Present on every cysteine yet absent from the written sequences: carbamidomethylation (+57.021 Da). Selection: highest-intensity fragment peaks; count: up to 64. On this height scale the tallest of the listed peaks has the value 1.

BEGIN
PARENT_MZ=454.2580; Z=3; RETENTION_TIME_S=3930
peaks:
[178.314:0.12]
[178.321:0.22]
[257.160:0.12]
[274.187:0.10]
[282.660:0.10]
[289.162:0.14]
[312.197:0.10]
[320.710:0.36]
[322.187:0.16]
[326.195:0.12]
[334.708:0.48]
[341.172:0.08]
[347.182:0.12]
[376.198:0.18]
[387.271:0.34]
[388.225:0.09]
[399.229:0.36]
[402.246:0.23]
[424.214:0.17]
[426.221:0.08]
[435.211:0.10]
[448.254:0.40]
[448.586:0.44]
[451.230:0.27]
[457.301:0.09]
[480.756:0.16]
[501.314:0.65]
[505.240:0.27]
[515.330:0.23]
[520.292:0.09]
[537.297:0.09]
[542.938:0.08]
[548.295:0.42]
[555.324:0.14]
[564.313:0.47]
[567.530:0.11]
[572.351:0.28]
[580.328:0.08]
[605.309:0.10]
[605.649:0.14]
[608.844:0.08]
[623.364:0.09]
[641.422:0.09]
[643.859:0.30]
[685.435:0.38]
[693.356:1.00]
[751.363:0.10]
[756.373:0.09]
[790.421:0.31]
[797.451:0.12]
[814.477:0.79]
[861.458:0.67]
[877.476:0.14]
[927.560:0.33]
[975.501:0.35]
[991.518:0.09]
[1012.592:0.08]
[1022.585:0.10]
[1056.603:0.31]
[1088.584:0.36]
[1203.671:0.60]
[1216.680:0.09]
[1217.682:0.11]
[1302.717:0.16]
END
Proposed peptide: QKLNAIELEFR
Match confidence: 99%
Precursor error: +0.8 ppm | Matched intensity: 73% | Cleavages seen: 10 of 10 | Observed mass: 1359.752 Da | Order taken from the database: none
Peak annotations: y(2) = 322.187, y(3) = 451.230, y(4) = 564.313, y(4)++ = 282.660, y(5) = 693.356, y(5)++ = 347.182, y(7) = 877.476, y(8) = 991.518, z(3) = 435.211, z(4) = 548.295, z(6) = 790.421, z(7) = 861.458, z(8) = 975.501, z(9) = 1088.584, z(10) = 1216.680, z(10)++ = 608.844, b(2) = 257.160, b(5) = 555.324, b(6)++ = 334.708, b(7) = 797.451, b(7)++ = 399.229, b(9)++ = 520.292, c(2) = 274.187, c(3) = 387.271, c(4) = 501.314, c(5) = 572.351, c(6) = 685.435, c(7) = 814.477, c(8) = 927.560, c(9) = 1056.603, c(10) = 1203.671, z(10)+H = 1217.682, b(6)-NH3++ = 326.195, prec-H2O+++ = 448.254, prec-NH3+++ = 448.586

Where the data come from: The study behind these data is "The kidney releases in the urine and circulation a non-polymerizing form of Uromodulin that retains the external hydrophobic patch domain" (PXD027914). Sample details: organism: Homo sapiens; method: Orbitrap Fusion Lumos, trypsin digest, EThcD. Proteins were digested with trypsin. Tandem mass spectra were obtained by EThcD.